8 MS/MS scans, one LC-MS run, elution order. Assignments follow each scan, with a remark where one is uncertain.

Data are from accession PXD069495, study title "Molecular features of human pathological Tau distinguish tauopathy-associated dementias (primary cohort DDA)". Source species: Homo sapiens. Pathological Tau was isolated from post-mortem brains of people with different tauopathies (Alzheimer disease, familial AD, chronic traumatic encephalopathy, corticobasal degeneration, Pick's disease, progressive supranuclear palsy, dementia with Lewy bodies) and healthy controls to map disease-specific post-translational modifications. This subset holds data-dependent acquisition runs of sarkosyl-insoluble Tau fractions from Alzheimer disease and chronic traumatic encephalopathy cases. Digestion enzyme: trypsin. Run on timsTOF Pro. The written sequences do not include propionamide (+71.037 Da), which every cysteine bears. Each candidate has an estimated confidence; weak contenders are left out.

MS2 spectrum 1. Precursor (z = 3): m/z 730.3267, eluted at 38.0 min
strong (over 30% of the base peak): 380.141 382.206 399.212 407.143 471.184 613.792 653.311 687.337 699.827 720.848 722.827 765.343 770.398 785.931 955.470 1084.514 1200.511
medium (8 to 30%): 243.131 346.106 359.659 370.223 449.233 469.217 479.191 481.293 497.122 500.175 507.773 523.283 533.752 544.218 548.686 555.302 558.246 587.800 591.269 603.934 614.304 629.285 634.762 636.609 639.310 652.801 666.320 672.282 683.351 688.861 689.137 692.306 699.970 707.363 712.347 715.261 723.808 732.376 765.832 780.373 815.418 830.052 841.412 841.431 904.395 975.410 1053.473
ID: NPAVM(ox)MGAEGMEGGASGNLHSR
Probability correct: 50%
Could also be: NPAVMM(ox)GAEGMEGGASGNLHSR (confidence 40%)
Positional isomers that this scan does not fully resolve.
Precursor neutral mass: 2187.958 Da
Fragment annotation for the first candidate: 955.470 is y10; 770.398 is y7; 1084.514 is y11; 765.343 is y16^2+; 382.206 is b4; 399.212 is y3; 407.143 is int. M(ox)MGA; 653.311 is b7-64; 666.320 is y6-17; 692.306 is y14-18^2+; 841.431 is y8; 683.351 is y6; 533.752 is y11-18^2+; 904.395 is y18^2+

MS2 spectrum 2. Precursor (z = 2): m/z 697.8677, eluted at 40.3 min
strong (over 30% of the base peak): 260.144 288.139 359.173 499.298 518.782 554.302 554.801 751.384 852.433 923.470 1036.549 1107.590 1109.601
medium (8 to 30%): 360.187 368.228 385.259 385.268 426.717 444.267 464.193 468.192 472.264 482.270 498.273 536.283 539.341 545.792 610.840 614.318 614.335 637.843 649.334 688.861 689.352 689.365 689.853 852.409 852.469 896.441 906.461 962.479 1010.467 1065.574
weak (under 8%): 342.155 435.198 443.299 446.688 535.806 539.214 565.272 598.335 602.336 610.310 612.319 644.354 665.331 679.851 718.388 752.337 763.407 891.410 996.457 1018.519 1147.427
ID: CLALATHDNPLR
Probability correct: 99%
Error: +5.2 ppm; Precursor neutral mass: 1393.721 Da
Fragment annotation: 359.173 is b3; 923.470 is y8; 1107.590 is y10; 852.433 is y7; 751.384 is y6; 260.144 is a2; 1036.549 is y9; 499.298 is y4; 554.801 is y10^2+ isotope; 554.302 is y10^2+; 518.782 is y9^2+; 288.139 is b2; 472.264 is b4; 614.318 is y5; 906.461 is y8-17; 689.853 is precursor-17^2+ isotope; 1010.467 is b9; 689.365 is precursor-18^2+ isotope; 896.441 is b8; 688.861 is precursor-18^2+; 482.270 is y4-17; 689.352 is precursor-17^2+; 368.228 is y3-17; 426.717 is y7^2+; 545.792 is y10-17^2+; 610.840 is y11^2+; 385.259 is y3; 444.267 is a4; 602.336 is y11-17^2+; 763.407 is b7-18; 644.354 is b6

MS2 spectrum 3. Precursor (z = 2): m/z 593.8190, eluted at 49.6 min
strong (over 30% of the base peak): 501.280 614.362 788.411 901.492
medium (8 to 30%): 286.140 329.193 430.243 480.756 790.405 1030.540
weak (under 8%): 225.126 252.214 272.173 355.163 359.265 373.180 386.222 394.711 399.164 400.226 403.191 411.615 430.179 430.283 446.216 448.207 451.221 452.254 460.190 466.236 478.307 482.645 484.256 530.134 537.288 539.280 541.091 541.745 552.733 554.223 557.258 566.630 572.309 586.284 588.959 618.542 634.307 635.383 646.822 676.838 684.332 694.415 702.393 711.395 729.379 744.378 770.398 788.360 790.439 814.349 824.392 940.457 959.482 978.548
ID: GVEICIATPGR
Probability correct: 99%
Error: +4.9 ppm; Precursor neutral mass: 1185.623 Da
Fragment annotation: 788.411 is y7; 501.280 is y5; 614.362 is y6; 901.492 is y8; 1030.540 is y9; 430.243 is y4; 329.193 is y3; 286.140 is b3; 394.711 is y7^2+; 770.398 is y7-18; 484.256 is y5-17

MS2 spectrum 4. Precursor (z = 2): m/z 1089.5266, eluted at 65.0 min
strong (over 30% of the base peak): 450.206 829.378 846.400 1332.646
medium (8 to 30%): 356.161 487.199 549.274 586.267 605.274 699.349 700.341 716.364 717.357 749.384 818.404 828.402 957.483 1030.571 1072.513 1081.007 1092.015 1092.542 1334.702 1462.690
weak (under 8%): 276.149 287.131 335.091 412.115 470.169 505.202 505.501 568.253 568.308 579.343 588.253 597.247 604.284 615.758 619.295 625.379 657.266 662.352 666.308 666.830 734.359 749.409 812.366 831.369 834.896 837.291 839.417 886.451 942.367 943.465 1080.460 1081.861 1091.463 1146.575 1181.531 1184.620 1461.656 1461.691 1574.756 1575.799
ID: MTANSVLEPGNSEVSLVCEK
Probability correct: 90%
Error: +1.9 ppm; Precursor neutral mass: 2177.039 Da
Fragment annotation: 1332.646 is y12; 846.400 is b8; 829.378 is b8-17; 450.206 is y3; 749.384 is y6; 717.357 is b7; 699.349 is b7-18; 549.274 is y4; 700.341 is b7-17; 586.267 is b6-18; 828.402 is b8-18; 1081.007 is precursor-17^2+; 818.404 is a8; 487.199 is b5-18; 666.830 is y12^2+; 604.284 is b6; 1574.756 is y14; 505.202 is b5; 1461.691 is y13; 943.465 is b9; 662.352 is y5

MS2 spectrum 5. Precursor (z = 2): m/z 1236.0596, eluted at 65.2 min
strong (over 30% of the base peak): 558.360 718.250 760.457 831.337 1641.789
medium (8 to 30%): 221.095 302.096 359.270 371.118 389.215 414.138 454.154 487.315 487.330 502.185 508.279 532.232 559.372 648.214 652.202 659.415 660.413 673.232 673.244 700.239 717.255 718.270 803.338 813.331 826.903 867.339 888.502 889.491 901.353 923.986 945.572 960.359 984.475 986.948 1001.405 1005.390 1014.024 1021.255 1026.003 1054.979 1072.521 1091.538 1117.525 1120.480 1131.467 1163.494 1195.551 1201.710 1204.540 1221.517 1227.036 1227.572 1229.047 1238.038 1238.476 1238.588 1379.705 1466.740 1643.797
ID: TDDDAEAICSM(ox)CNALTTAQIVK
Probability correct: 90%
Error: +0.8 ppm; Precursor neutral mass: 2470.105 Da
Fragment annotation: 718.250 is b7; 831.337 is b8; 760.457 is y7; 558.360 is y5; 813.331 is b8-18; 1005.390 is b9; 1227.036 is precursor-18^2+; 487.330 is y4; 700.239 is b7-18; 359.270 is y3; 1466.740 is y13; 1379.705 is y12; 659.415 is y6

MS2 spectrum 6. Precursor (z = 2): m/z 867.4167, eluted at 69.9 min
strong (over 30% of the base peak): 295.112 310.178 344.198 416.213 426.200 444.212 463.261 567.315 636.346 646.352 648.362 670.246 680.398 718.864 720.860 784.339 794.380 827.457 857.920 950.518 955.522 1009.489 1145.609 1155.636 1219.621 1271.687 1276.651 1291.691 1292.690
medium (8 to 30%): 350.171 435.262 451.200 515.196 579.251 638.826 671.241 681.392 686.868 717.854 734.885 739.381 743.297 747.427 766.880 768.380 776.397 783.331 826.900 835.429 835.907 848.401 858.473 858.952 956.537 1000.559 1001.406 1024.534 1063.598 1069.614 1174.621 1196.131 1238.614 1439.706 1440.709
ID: FM(ox)YGPLDM(ox)VTLTGEK
Probability correct: 90%
Error: +7.9 ppm; Precursor neutral mass: 1732.819 Da
Fragment annotation: 295.112 is b2; 1219.621 is y11; 648.362 is y6; 416.213 is y4-18; 1276.651 is y12; 1009.489 is y9; 747.427 is y7; 1440.709 is y13 isotope; 1439.706 is y13; 515.196 is b4; 451.200 is b4-64; 638.826 is y12^2+

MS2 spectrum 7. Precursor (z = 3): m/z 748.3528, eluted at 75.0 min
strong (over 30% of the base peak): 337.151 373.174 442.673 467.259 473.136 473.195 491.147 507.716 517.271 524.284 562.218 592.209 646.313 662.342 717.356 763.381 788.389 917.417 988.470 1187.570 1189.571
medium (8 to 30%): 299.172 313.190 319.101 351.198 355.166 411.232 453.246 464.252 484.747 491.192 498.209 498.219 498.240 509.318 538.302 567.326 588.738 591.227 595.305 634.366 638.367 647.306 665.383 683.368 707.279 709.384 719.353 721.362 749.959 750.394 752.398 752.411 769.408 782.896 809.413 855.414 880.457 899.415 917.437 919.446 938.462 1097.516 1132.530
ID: (ac)-M(ox)EDGVAGPQLGAAAEAAEAAEAR
Probability correct: 90%
Error: +8.6 ppm; Precursor neutral mass: 2242.037 Da
Fragment annotation: 788.389 is y8; 491.147 is b4; 717.356 is y7; 517.271 is y5; 988.470 is y10; 646.313 is y6; 467.259 is int. PQLGA; 473.136 is b4-18; 1187.570 is y13; 763.381 is y16^2+; 917.437 is y9; 538.302 is int. PQLGAA; 299.172 is int. QLG; 313.190 is int. LGAA; 782.896 is y17-18^2+; 319.101 is b2; 899.415 is y9-18

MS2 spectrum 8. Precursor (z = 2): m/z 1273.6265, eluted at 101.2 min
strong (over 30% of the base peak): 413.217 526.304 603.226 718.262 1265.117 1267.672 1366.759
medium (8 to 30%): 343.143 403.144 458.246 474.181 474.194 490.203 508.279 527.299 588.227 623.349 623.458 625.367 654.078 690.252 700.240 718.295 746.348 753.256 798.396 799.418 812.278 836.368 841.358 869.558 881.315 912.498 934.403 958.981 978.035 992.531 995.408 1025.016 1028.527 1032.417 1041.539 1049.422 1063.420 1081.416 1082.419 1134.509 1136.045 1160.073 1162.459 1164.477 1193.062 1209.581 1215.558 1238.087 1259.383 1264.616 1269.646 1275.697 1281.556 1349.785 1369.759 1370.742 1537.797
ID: MPCAEDYLSVVLNQLCVLHEK
Probability correct: 99%
Error: +0.2 ppm; Precursor neutral mass: 2545.238 Da
Fragment annotation: 1265.117 is precursor-17^2+; 603.226 is b5; 718.262 is b6; 1267.672 is y10; 1366.759 is y11; 413.217 is y3; 526.304 is y4; 1028.527 is y17-17^2+; 912.498 is y7; 343.143 is int. PCA; 474.181 is b4; 508.279 is y4-18; 1136.045 is b19^2+; 700.240 is b6-18; 799.418 is y6; 881.315 is b7; 1063.420 is b9-18; 1264.616 is precursor-18^2+; 625.367 is y5; 1081.416 is b9; 403.144 is b3